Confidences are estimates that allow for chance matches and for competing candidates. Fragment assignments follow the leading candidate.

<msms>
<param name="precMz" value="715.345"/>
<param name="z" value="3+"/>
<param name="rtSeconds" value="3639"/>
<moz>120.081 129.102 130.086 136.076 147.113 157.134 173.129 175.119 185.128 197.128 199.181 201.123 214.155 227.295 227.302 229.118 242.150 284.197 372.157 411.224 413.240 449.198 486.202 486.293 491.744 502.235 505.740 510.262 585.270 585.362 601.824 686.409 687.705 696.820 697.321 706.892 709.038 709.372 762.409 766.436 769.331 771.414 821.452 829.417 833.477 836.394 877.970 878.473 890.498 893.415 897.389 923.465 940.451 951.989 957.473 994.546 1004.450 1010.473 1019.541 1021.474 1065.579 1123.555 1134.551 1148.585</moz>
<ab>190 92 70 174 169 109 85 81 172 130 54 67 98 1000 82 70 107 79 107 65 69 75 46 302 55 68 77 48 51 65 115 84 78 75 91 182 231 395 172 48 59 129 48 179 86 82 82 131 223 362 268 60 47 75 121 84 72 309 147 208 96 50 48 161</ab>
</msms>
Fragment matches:
ion	m/z
y1 +R	175.119
y7	836.394
y8 +G	893.415
y9 +Q	1021.474
y10 +L	1134.551
b6	769.331
b7 +Q	897.389
b7^2	449.198
b8 +L	1010.473
b8^2	505.740
b9 +L	1123.555
y8-CH4SO	829.417
y9-CH4SO	957.473
y9-NH3	1004.450
y9-H2O^2	502.235
imm. F	120.081
imm. Y	136.076
Top hit: SFHSFYQLLQGGSEQM[Oxidation]LR (0.90)
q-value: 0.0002
From protein: Unconventional myosin-Id (MYO1D, O94832)
Protein's organism: Homo sapiens
Measured neutral mass: 2143.013 Da
Residues the ladder does not order: S1-Y6, G12-L17

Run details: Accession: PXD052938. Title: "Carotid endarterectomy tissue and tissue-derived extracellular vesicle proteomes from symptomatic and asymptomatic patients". The origin of the sample is Homo sapiens. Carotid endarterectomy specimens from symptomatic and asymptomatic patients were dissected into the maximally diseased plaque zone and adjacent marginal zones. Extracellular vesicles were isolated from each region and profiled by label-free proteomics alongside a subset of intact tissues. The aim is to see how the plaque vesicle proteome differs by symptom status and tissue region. The protein sample was treated with trypsin for digestion. Spectra were recorded on Orbitrap Exploris 480 using HCD fragmentation.